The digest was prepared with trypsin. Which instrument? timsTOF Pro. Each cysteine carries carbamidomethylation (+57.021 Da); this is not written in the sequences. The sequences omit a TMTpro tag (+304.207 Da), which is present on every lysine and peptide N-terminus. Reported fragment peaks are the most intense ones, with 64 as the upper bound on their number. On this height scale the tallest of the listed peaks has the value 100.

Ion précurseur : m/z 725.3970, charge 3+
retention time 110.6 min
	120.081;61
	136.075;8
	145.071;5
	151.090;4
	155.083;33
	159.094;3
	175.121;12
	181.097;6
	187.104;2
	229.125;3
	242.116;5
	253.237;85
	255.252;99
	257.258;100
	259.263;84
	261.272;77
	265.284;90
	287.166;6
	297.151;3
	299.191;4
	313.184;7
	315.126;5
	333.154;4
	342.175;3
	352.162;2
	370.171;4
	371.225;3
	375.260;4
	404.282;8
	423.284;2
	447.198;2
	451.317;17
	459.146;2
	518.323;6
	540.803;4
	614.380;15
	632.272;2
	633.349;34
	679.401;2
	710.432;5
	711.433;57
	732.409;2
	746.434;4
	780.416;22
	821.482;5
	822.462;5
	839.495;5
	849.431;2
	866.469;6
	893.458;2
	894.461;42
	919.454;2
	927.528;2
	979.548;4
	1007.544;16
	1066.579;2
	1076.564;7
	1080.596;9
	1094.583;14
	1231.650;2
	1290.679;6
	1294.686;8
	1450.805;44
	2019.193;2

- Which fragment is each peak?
  451.317 → y1 +K
614.380 → y2 +Y
711.433 → y3 +P
839.495 → y4 +Q
1080.596 → y7 +PGS
540.803 → y7^2
404.282 → b1 +V
518.323 → b2 +N
633.349 → b3 +D
780.416 → b4 +F
894.461 → b5 +N
1007.544 → b6 +L
1094.583 → b7 +S
821.482 → y4-18
822.462 → y4-17
1076.564 → b7-18
866.469 → a5
979.548 → a6
1066.579 → a7
370.171 → PGSQ internal
120.081 → immonium F
136.075 → immonium Y

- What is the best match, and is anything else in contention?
  VNDFNLSPGSQPYK [0.99]

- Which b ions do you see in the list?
  b1, b2, b3, b4, b5, b6 and b7.

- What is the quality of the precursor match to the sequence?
  The error is +1.2 ppm relative to the theoretical m/z of 725.3961.

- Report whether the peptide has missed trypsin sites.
  The peptide contains none.

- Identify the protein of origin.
  Eukaryotic translation initiation factor 2A (Eif2a, A0A8C2MH21), residues 180 to 193; the same sequence is also encoded elsewhere (other genes: 1).